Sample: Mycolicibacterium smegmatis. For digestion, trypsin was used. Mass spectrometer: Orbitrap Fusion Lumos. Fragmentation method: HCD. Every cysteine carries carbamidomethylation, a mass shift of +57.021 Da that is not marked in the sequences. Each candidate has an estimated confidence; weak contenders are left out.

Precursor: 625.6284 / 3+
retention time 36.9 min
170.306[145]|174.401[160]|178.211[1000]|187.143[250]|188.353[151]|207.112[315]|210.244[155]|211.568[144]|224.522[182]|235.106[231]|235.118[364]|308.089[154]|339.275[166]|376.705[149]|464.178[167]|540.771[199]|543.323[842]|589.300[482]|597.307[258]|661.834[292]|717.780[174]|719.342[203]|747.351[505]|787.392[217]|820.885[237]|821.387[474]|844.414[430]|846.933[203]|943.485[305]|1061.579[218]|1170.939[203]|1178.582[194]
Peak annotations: 543.323 y5 | 747.351 y15 2+ | 589.300 y11 2+ | 844.414 y8 | 207.112 a2 | 943.485 y9 | 820.885 y16 2+ | 235.106 b2 | 540.771 y10 2+
Proposed sequence: FSFGGSDPHVADDPSLAR (prob. 0.90)
Modifications: none
Elemental formula: C82H119N23O28
Share of listed intensity explained: 39%
Bond coverage: 7 of 17
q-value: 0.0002